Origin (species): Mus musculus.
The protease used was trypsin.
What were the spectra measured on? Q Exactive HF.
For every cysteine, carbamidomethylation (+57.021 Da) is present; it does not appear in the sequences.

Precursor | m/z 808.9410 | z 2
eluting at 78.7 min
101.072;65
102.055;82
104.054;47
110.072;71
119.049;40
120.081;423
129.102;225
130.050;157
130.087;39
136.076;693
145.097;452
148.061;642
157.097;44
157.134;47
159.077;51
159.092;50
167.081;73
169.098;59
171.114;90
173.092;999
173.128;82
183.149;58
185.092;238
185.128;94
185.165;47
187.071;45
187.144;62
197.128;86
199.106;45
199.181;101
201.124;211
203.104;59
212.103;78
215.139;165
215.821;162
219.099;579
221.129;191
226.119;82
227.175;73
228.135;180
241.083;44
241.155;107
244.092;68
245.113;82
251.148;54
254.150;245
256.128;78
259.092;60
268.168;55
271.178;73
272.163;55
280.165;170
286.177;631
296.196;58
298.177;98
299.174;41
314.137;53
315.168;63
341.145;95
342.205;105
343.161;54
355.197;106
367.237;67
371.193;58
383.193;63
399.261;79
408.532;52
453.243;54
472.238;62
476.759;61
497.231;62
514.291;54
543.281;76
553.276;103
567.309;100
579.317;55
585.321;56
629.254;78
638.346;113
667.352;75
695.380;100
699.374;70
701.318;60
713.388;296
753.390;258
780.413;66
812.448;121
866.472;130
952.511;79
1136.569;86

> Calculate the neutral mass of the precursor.
1615.867 Da, the result of (m/z minus 1.00728) times 2.

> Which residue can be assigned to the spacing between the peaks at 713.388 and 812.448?
Taking the difference yields 99.060, in agreement with valine (V), residue mass 99.068.

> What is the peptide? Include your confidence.
TALLDAAGVASLLTTAE (99%)

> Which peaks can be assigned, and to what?
imm(E) (102.055), y_1-H2O (130.050), a_2 (145.097), y_1 (148.061), b_2 (173.092), y_2 (219.099), internal-AGV (228.135), internal-ASL-H2O (254.150), b_3-H2O (268.168), internal-ASL (272.163), b_3 (286.177), internal-AAGV (299.174), internal-GVAS (315.168), internal-LLD (342.205), internal-LDAA (371.193), b_4 (399.261), b_5 (514.291), b_6-H2O (567.309), b_6 (585.321), b_7-H2O (638.346), b_8-H2O (695.380), b_8 (713.388), b_9 (812.448), b_11-H2O (952.511)

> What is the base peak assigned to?
Ion: b_2. m/z: 173.092. Corresponds to the first 2 residues (TA), charge 1+.

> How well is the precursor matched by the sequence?
The theoretical m/z is 808.9407, which gives an error of +0.4 ppm.

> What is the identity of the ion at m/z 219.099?
The ion y_2 gives the peak at m/z 219.099; it corresponds to the last 2 residues (AE), charge 1+.